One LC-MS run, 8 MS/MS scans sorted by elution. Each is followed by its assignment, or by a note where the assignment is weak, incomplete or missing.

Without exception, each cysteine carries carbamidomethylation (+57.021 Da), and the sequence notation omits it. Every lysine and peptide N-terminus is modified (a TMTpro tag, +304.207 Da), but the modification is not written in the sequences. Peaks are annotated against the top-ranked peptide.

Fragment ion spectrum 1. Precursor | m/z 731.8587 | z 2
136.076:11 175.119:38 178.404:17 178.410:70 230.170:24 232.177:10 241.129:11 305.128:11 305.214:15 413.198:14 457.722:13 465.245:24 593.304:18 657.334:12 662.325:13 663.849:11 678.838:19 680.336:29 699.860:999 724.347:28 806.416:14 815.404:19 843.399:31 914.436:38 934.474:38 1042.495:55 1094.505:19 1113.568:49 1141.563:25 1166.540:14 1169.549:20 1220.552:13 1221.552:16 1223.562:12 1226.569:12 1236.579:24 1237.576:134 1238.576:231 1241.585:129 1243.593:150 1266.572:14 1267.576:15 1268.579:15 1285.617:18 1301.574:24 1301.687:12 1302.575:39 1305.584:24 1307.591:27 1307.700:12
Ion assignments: 175.12 y1 +R, 465.25 b1 +C, 593.30 b3 +GA, 680.34 b4 +S, 843.40 b5 +Y, 914.44 b6 +A, 1042.50 b7 +Q, 1141.56 b8 +V, 305.13 y2-NH3, 806.42 y7-CH4SO, 934.47 y9-CH4SO, 662.33 b4-H2O, 815.40 a5, 1113.57 a8, 699.86 precursor-CH4SO^2, 136.08 imm Y, 305.21 intact tag
First choice: CGASYAQVM(ox)R, probability 0.90
PTMs: oxidation on M9
Error: -0.0 ppm
Protein: Thioredoxin reductase 2, mitochondrial (TXNRD2, Q9NNW7)
Order not fixed by the main ion series: G2-A3

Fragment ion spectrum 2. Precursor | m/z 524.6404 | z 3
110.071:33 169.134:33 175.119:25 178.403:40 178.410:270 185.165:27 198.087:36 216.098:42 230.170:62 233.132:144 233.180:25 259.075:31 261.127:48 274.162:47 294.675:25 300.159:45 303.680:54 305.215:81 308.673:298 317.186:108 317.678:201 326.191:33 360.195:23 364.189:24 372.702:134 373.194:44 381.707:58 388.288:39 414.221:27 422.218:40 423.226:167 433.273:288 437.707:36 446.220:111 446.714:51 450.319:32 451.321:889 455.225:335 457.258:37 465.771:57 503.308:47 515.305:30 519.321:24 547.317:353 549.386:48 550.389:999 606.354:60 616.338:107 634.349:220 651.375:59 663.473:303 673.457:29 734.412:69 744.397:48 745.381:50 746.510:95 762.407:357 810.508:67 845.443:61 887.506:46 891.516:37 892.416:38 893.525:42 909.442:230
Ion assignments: 451.32 y1 +K, 550.39 y2 +V, 663.47 y3 +I, 810.51 y4 +M(ox), 433.27 b1 +Q, 547.32 b2 +N, 634.35 b3 +S, 762.41 b4 +Q, 909.44 b5 +M(ox), 746.51 y4-CH4SO, 616.34 b3-H2O, 744.40 b4-H2O, 745.38 b4-NH3, 845.44 b5-CH4SO, 892.42 b5-NH3, 519.32 a2, 606.35 a3, 734.41 a4, 503.31 precursor-CH4SO^3, 198.09 int(SQ-H2O), 216.10 int(SQ), 233.13 int(M(ox)I-CO), 261.13 int(M(ox)I), 360.20 int(M(ox)IV), 305.22 intact tag
First choice: QNSQM(ox)IVK, probability 0.99
PTMs: oxidation on M5
Error: -0.3 ppm
Protein: Unconventional myosin-XVIIIa (MYO18A, Q92614)
Order not fixed by the main ion series: none

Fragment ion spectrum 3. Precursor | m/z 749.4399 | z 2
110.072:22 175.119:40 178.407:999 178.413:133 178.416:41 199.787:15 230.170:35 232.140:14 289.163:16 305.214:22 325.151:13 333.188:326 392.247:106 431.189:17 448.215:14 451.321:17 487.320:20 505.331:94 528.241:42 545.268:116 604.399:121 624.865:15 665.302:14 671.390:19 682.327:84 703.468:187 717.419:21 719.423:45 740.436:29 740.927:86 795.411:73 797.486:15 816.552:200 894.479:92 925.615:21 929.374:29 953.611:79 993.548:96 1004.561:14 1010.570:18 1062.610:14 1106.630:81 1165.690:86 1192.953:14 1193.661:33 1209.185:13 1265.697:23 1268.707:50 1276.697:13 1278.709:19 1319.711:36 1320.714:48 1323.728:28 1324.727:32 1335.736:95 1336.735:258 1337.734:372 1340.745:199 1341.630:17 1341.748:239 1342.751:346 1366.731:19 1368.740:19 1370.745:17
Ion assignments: 175.12 y1 +R, 232.14 y2 +G, 333.19 y3 +T, 448.22 y4 +D, 545.27 y5 +P, 682.33 y6 +H, 795.41 y7 +I, 894.48 y8 +V, 993.55 y9 +V, 1106.63 y10 +I, 392.25 b1 +S, 505.33 b2 +I, 604.40 b3 +V, 703.47 b4 +V, 816.55 b5 +I, 953.61 b6 +H, 1165.69 b8 +PD, 431.19 y4-NH3, 528.24 y5-NH3, 665.30 y6-NH3, 487.32 b2-H2O, 624.87 b9-H2O^2, 925.62 a6, 740.44 precursor-H2O^2, 740.93 precursor-NH3^2, 110.07 imm H, 305.21 intact tag
First choice: SIVVIHPDTGR, probability 0.99
PTMs: only the fixed ones
Error: +1.1 ppm
Protein: Periplakin (PPL, O60437)
Order not fixed by the main ion series: none

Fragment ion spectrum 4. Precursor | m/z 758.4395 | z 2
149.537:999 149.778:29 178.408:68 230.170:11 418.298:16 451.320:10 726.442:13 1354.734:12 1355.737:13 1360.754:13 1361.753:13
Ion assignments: 451.32 y1 +K
First choice: VDLCSVSK, probability 0.60 or other, probability 0.40

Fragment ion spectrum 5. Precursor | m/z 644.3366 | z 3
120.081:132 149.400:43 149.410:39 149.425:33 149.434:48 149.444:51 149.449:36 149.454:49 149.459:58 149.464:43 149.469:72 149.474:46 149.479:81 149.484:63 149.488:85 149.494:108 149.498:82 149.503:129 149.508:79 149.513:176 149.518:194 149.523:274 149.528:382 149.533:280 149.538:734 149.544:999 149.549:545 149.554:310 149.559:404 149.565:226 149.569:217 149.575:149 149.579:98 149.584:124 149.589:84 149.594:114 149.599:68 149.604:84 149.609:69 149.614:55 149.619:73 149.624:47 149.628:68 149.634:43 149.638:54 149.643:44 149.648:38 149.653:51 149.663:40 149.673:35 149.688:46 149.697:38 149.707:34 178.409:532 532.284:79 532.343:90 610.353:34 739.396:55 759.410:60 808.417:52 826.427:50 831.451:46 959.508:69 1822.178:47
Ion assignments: 532.28 y5, 759.41 y7 +NI, 610.35 b3 +GFT, 739.40 b4 +E, 826.43 b5 +S, 808.42 b5-H2O, 120.08 imm F
First choice: GFTESFGAANISQAAR, probability 0.90
PTMs: only the fixed ones
Error: +0.5 ppm
Protein: General transcription factor 3C polypeptide 1 (GTF3C1, Q12789)
Order not fixed by the main ion series: G1-T3, F6-A9, N10-I11, S12-R16

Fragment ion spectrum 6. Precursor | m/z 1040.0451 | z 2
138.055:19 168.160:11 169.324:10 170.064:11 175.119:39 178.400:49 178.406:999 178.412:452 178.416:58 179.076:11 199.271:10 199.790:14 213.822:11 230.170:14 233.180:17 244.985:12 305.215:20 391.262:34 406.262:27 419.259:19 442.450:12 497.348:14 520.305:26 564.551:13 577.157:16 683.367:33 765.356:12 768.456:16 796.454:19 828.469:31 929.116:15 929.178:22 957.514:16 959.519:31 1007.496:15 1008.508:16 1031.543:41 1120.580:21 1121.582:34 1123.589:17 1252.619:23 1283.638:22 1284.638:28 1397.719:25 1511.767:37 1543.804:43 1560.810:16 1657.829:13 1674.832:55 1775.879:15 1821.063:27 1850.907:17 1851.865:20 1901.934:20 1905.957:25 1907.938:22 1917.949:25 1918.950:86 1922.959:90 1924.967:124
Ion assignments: 175.12 y1 +R, 828.47 y7, 957.51 y8 +E, 1120.58 y9 +Y, 1283.64 y10 +Y, 406.26 b1 +T, 683.37 b3 +YN, 796.45 b4 +L, 959.52 b5 +Y, 768.46 a4, 1031.54 precursor-NH3^2, 305.22 intact tag, 1284.64 y10 M+1
First choice: TYNLYYEGQNLQLR, probability 0.90
PTMs: only the fixed ones
Error: -0.0 ppm
Protein: Ras association domain-containing protein 2 (RASSF2, P50749)
Order not fixed by the main ion series: Y2-N3, G8-L13

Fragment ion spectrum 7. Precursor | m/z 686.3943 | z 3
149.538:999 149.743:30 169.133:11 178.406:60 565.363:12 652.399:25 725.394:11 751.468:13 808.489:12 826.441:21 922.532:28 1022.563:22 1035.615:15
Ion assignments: 565.36 y2 +NK, 725.39 y3 +C, 826.44 y4 +T, 1022.56 y6 +PV, 652.40 b3 +TVF, 751.47 b4 +V, 808.49 b5 +G, 922.53 b6 +N, 1035.62 b7 +L
First choice: TVFVGNLPVTCNK, probability 0.90
PTMs: only the fixed ones
Error: -1.2 ppm
Protein: RNA-binding protein 34 (RBM34, P42696)
Order not fixed by the main ion series: T1-F3, P8-V9, N12-K13

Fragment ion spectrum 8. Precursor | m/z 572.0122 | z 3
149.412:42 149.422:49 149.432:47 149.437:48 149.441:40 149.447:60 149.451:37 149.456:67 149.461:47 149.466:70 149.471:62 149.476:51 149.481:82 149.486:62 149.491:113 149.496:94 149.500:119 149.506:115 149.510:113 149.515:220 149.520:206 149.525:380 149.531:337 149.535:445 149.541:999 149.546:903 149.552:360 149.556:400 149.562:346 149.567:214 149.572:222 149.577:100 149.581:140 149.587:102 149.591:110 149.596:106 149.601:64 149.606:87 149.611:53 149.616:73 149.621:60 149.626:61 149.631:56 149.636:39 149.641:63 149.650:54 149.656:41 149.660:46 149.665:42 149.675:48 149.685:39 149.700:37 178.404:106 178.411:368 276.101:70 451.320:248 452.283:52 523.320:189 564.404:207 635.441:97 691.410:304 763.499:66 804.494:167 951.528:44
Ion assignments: 451.32 y1 +K, 564.40 y2 +L, 635.44 y3 +A, 763.50 y4 +Q, 452.28 b1 +F, 523.32 b2 +A, 691.41 b4 +PA, 804.49 b5 +I, 951.53 b6 +M(ox)
First choice: FAPAIM(ox)QALK, probability 0.90
PTMs: oxidation on M6
Error: +0.2 ppm
Protein: Threonine synthase-like 1 (THNSL1, Q8IYQ7)
Order not fixed by the main ion series: P3-A4

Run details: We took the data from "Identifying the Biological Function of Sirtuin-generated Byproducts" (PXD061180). Derived from Homo sapiens. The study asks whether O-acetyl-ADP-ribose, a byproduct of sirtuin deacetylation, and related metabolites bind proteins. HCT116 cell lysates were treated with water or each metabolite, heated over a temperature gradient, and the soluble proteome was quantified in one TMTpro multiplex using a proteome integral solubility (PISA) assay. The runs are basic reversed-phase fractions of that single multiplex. Sample details: strain: HCT116; material: cell lysate; extract: soluble fraction after 48-58 °C heat gradient; multiplexed treatments: water control, O-acetyl-ADP-ribose, ADP-ribose, nicotinamide, NAD, AMP (1 mM each). The peptides result from digestion with trypsin. Note that the data were acquired on Orbitrap Fusion Lumos with HCD fragmentation.